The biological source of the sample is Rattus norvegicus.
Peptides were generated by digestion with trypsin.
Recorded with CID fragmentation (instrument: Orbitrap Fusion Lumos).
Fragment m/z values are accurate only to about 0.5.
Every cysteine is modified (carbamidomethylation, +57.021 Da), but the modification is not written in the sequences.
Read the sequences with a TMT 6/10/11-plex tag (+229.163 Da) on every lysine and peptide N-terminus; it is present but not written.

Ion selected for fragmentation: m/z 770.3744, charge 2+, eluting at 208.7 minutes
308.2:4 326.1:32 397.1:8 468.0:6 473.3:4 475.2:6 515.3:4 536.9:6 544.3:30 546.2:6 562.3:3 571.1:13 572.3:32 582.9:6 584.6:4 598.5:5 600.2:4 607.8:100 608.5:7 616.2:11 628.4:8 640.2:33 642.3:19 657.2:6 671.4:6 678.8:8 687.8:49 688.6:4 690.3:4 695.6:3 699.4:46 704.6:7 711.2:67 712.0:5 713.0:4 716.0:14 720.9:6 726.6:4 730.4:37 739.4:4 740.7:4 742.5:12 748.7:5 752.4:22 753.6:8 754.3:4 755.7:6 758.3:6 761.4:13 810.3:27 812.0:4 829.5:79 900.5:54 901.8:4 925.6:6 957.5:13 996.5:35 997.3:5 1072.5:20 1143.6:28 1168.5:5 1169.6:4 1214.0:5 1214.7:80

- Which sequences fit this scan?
  SNIWVAGDAACF
Probability correct: 0.99

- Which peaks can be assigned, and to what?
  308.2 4 y2-H2O
326.1 32 y2
397.1 8 y3
468.0 6 unassigned
473.3 4 unassigned
475.2 6 unassigned
515.3 4 unassigned
536.9 6 unassigned
544.3 30 b3
546.2 6 unassigned
562.3 3 unassigned
571.1 13 unassigned
572.3 32 unassigned
582.9 6 unassigned
584.6 4 unassigned
598.5 5 unassigned
600.2 4 unassigned
607.8 100 unassigned
608.5 7 unassigned
616.2 11 unassigned
628.4 8 unassigned
640.2 33 y6
642.3 19 unassigned
657.2 6 unassigned
671.4 6 unassigned
678.8 8 unassigned
687.8 49 unassigned
688.6 4 unassigned
690.3 4 unassigned
695.6 3 unassigned
699.4 46 unassigned
704.6 7 unassigned
711.2 67 y7
712.0 5 unassigned
713.0 4 unassigned
716.0 14 unassigned
720.9 6 unassigned
726.6 4 unassigned
730.4 37 b4
739.4 4 unassigned
740.7 4 unassigned
742.5 12 unassigned
748.7 5 unassigned
752.4 22 unassigned
753.6 8 unassigned
754.3 4 unassigned
755.7 6 unassigned
758.3 6 unassigned
761.4 13 parent-H2O++
810.3 27 y8
812.0 4 unassigned
829.5 79 b5
900.5 54 b6
901.8 4 unassigned
925.6 6 unassigned
957.5 13 b7
996.5 35 y9
997.3 5 y9 M+1
1072.5 20 b8
1143.6 28 b9
1168.5 5 unassigned
1169.6 4 unassigned
1214.0 5 unassigned
1214.7 80 b10

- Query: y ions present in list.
  y2, y3, y6, y7, y8 and y9.

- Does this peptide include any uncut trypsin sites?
  None.

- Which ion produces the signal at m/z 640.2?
  The peak at m/z 640.2 belongs to y6, i.e. the last 6 residues (GDAACF), charge 1+.